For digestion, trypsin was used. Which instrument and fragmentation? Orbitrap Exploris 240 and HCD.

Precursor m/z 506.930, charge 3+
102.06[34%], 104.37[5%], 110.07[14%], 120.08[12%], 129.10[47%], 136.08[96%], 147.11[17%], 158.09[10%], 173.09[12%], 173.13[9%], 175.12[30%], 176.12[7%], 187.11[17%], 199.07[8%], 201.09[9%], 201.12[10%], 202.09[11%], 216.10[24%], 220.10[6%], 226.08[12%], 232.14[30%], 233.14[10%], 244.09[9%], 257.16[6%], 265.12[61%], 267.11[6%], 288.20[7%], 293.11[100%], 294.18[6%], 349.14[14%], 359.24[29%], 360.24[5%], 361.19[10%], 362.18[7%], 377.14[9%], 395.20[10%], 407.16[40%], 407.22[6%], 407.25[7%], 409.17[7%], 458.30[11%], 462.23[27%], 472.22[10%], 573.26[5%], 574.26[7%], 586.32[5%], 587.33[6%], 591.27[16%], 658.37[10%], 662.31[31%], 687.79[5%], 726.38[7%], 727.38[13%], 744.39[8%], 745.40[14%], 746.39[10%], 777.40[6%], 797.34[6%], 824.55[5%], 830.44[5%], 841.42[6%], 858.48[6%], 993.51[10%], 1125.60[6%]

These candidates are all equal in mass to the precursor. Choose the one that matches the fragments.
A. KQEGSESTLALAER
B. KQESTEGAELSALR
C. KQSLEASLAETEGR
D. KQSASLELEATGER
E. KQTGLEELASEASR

Choose C, KQSLEASLAETEGR. Matched b and y ions per candidate: 2 for A, 4 for B, 9 for C, 6 for D and 3 for E.

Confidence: 99%
Annotated peaks:
102.06  imm(E)
158.09  y1-NH3
175.12  y1
232.14  y2
257.16  b2
361.19  y3
462.23  y4
573.26  y5-H2O
586.32  b5
591.27  y5
662.31  y6
726.38  b7-H2O
744.39  b7